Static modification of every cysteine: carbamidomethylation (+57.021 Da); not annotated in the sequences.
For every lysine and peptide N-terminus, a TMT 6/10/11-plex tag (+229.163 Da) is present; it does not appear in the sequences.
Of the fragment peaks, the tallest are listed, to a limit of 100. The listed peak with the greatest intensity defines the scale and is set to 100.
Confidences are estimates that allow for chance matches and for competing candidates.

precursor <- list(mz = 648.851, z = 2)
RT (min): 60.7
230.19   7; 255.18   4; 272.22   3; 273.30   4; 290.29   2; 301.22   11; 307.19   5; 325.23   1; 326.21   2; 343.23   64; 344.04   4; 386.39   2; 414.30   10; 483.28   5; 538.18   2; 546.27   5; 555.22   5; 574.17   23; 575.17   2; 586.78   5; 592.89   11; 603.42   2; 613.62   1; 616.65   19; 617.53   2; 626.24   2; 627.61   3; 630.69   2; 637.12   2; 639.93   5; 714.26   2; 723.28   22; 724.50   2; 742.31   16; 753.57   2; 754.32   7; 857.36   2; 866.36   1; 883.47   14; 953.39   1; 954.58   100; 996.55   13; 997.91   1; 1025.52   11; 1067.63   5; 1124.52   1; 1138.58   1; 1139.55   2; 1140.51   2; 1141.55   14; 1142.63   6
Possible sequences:
- ALCPAPDAPR (very strong, 99%)
Formula: C53[13C]4H94N15[15N]O16S
Explained intensity: 73%
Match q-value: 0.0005
Taxon: Paratrimastix pyriformis
Observed mass: 1295.687 Da
Residues whose order the peaks leave open: P6-D7, P9-R10
Interpreted peaks:
- 272.22: y2
- 343.23: y3
- 555.22: y5
- 626.24: y6
- 723.28: y7
- 883.47: y8
- 996.55: y9
- 301.22: b1
- 414.30: b2
- 574.17: b3
- 742.31: b5
- 954.58: b7
- 1025.52: b8
- 255.18: y2-17
- 326.21: y3-17
- 538.18: y5-17
- 273.30: a1
- 386.39: a2
- 546.27: a3
- 639.93: precursor-18^2+
- 575.17: b3 iso1

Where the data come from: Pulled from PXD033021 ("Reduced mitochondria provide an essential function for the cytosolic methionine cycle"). Origin (species): Paratrimastix pyriformis. Differential centrifugation fractions (9 pellets plus cytosol); SP3 trypsin digestion; TMT10plex labelling; pooled and high-pH reversed-phase fractionated into 8 fractions; nanoLC on 50 cm EASY-Spray column, Orbitrap Fusion SPS-MS3. Experimental condition: material: cells; tmt channels: differential centrifugation subcellular fractions (LOPIT). Proteolysis: trypsin. Recorded with CID fragmentation (instrument: Orbitrap Fusion). Expect fragment mass errors of up to 0.5 m/z.